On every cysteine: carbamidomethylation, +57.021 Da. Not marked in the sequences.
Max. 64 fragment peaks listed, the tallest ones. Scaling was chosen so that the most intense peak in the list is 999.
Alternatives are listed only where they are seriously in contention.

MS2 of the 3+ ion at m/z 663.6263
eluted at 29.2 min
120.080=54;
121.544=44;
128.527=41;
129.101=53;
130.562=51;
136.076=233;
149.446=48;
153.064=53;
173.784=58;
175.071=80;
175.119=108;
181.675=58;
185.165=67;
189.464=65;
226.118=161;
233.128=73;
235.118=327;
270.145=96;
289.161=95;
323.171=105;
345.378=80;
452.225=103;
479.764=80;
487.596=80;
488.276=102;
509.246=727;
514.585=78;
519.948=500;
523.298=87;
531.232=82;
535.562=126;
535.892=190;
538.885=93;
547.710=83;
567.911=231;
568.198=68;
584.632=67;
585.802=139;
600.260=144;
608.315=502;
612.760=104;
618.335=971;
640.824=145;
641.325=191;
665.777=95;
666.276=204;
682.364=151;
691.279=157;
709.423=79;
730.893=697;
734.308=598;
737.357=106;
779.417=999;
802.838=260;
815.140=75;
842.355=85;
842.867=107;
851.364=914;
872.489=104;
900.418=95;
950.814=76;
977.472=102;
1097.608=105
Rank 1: unassigned
Precursor neutral mass: 1987.857 Da

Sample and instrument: The peptides result from digestion with trypsin. MS used: Orbitrap Fusion.